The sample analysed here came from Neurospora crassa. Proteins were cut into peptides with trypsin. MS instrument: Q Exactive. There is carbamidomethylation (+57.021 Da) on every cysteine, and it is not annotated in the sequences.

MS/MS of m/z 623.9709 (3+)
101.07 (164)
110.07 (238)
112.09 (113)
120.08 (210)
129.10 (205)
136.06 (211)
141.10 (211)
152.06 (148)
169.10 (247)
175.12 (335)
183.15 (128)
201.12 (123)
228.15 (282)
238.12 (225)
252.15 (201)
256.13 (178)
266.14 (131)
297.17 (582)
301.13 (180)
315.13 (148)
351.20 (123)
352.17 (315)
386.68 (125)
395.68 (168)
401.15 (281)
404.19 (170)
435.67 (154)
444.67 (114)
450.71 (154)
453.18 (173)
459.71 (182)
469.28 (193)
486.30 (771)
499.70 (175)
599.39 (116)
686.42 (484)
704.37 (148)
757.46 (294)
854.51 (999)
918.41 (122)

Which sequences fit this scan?
RAS[+79.9663]PHGDSQPASIPITR
Reliability: high

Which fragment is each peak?
175.12	y1
486.30	y4
599.39	y5
686.42	y6
757.46	y7
854.51	y8
228.15	b2
315.13	b5(2+)
401.15	b7(2+)
444.67	b8(2+)
469.28	y4-NH3
297.17	b3-H3PO4
266.14	b5-H3PO4(2+)
352.17	b7-H3PO4(2+)
395.68	b8-H3PO4(2+)
435.67	b8-H2O(2+)
918.41	b9-H3PO4
459.71	b9-H3PO4(2+)
499.70	b9-H2O(2+)
141.10	int(PA-CO)
169.10	int(PA)
201.12	int(SI)
238.12	int(PAS-H2O)
256.13	int(PAS)
101.07	immonium Q
110.07	immonium H
112.09	immonium R-NH3

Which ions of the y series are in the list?
y1, y4, y5, y6, y7 and y8.

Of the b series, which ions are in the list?
b2, b5, b7 and b8.

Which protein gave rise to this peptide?
Sin3 binding protein (NCU00083, Q7RX67), residues 187 to 203.